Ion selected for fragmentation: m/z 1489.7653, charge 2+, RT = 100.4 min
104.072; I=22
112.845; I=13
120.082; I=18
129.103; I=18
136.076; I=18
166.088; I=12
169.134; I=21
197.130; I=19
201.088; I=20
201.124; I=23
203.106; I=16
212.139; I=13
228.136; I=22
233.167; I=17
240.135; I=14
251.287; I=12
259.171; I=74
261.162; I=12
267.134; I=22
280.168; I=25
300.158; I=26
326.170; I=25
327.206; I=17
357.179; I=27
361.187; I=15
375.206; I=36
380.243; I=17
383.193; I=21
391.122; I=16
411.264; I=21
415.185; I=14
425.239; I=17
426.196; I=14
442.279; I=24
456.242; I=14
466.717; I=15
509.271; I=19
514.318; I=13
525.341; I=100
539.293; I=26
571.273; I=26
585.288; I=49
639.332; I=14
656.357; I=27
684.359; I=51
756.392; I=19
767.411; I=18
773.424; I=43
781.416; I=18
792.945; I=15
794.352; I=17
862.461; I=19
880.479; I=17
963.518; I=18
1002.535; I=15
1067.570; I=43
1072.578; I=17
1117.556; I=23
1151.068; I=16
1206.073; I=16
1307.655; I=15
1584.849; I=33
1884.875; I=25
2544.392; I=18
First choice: GVAEVDLPVTLPEIDDFTPTGTGEPPLAK (90%)
Molecular formula: C134H212N30O46; Error: -0.4 ppm; Stretches of unproven order: G1-A3, T10-T18, P19-E24, P25-K29
Assigned peaks:
104.072; I=22 [?]
112.845; I=13 [?]
120.082; I=18 [imm. F]
129.103; I=18 [a2]
136.076; I=18 [?]
166.088; I=12 [?]
169.134; I=21 [?]
197.130; I=19 [?]
201.088; I=20 [?]
201.124; I=23 [y2-NH3]
203.106; I=16 [?]
212.139; I=13 [?]
228.136; I=22 [b3]
233.167; I=17 [?]
240.135; I=14 [?]
251.287; I=12 [?]
259.171; I=74 [?]
261.162; I=12 [?]
267.134; I=22 [?]
280.168; I=25 [?]
300.158; I=26 [int(VAE)]
326.170; I=25 [int(DLP)]
327.206; I=17 [?]
357.179; I=27 [b4]
361.187; I=15 [?]
375.206; I=36 [?]
380.243; I=17 [?]
383.193; I=21 [?]
391.122; I=16 [?]
411.264; I=21 [y4-NH3]
415.185; I=14 [int(AEVD)]
425.239; I=17 [int(VDLP)]
426.196; I=14 [?]
442.279; I=24 [?]
456.242; I=14 [b5]
466.717; I=15 [?]
509.271; I=19 [?]
514.318; I=13 [?]
525.341; I=100 [y5]
539.293; I=26 [?]
571.273; I=26 [b6]
585.288; I=49 [?]
639.332; I=14 [?]
656.357; I=27 [?]
684.359; I=51 [b7]
756.392; I=19 [?]
767.411; I=18 [?]
773.424; I=43 [?]
781.416; I=18 [b8]
792.945; I=15 [?]
794.352; I=17 [?]
862.461; I=19 [b9-H2O]
880.479; I=17 [b9]
963.518; I=18 [b10-H2O]
1002.535; I=15 [?]
1067.570; I=43 [y11]
1072.578; I=17 [?]
1117.556; I=23 [?]
1151.068; I=16 [?]
1206.073; I=16 [?]
1307.655; I=15 [?]
1584.849; I=33 [?]
1884.875; I=25 [?]
2544.392; I=18 [?]

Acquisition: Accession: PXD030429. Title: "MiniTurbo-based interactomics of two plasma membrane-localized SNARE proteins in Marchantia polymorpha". This one is from Marchantia polymorpha. enzyme=trypsin. Fragment spectra were generated by HCD and measured on Q Exactive.